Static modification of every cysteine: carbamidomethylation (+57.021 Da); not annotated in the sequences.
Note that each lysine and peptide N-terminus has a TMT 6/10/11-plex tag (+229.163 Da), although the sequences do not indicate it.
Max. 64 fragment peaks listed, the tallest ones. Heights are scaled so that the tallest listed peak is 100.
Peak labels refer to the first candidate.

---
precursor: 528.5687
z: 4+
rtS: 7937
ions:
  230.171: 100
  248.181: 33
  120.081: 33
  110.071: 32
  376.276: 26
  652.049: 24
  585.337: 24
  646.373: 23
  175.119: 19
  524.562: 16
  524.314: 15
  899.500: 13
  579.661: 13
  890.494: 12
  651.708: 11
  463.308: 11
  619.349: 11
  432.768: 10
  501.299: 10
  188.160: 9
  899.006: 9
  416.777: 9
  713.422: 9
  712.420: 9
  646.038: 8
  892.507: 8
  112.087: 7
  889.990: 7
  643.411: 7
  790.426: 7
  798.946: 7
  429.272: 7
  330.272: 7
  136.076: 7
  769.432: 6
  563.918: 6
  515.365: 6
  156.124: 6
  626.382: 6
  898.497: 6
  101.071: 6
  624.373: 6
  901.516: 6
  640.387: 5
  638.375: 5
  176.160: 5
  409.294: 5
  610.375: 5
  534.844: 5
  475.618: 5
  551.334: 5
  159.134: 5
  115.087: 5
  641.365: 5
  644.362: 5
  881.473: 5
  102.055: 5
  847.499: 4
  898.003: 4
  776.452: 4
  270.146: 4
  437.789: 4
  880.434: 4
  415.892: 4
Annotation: 376.276 y1, 432.768 y5^2+, 619.349 y8^2+, 437.789 b3^2+, 624.373 b6^2+, 643.411 y3-NH3, 847.499 y5-NH3, 429.272 b3-NH3^2+, 551.334 b5-NH3^2+, 524.314 parent-NH3^4+, 101.071 imm. Q, 102.055 imm. E, 112.087 imm. R-NH3, 120.081 imm. F, 230.171 cleaved tag, 524.562 parent-NH3^4+ isotope
Suggested sequence: KMRPFEGFQRK, 90%
Modified residues: only the fixed ones | Formula: C88[13C]12H162N23[15N]3O21S | Calculated monoisotopic mass: 2110.2442 Da | Error: +0.7 ppm | Explained intensity: 37% | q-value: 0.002

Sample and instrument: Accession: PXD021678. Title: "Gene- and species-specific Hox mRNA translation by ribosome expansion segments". In terms of species, the sample is from Mus musculus. Sample details: strain: C3H/10T1/2; material: cell lysate; extract: 4xS1m aptamer RNA pulldown, RNase A eluate. The protease here was trypsin. Acquisition: HCD on LTQ Orbitrap Elite.